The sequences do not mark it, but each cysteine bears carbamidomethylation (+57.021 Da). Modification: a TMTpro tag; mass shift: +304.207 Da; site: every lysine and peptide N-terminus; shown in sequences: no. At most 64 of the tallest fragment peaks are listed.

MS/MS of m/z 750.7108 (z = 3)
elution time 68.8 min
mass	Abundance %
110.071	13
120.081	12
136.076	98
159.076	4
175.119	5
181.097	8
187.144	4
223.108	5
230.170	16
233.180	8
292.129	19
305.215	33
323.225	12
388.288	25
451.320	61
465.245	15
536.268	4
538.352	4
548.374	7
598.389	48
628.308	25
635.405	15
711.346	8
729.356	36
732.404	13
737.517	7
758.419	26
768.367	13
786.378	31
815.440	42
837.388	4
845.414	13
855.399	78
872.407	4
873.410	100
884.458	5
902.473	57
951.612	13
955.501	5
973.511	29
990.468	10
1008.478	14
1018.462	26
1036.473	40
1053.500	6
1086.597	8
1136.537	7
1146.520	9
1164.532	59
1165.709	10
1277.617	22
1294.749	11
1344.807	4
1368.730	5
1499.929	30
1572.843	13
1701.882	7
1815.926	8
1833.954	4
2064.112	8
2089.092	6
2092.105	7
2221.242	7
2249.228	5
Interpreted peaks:
y1	451.320
y2	598.389
y3	758.419
y4	815.440
y5	902.473
y6	973.511
y7	1086.597
b1	465.245
b2	628.308
b3	729.356
b4	786.378
b5	873.410
b6	1036.473
b7	1164.532
b8	1277.617
y5-18	884.458
y6-18	955.501
b3-18	711.346
b4-18	768.367
b5-18	855.399
b6-18	1018.462
b7-18	1146.520
a5	845.414
a6	1008.478
a7	1136.537
int. TG	159.076
int. YQ	292.129
immonium F	120.081
immonium Y	136.076
cleaved tag	305.215
Call: CYTGSYQLASGCFK
ID confidence: 0.99
Matched intensity: 76%; Cleavages seen: 13 of 13; Measured neutral mass: 2249.111 Da; Order taken from the database: none

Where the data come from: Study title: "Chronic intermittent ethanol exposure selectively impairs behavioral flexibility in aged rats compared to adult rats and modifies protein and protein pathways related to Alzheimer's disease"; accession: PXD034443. The sample derives from Rattus norvegicus. Recorded for this sample: material: hippocampus; time: young adult (8 weeks old at start); tmt mix: ethanol gavage and water gavage rats; fraction: 11. Protease: trypsin. What were the spectra measured on? Q Exactive HF.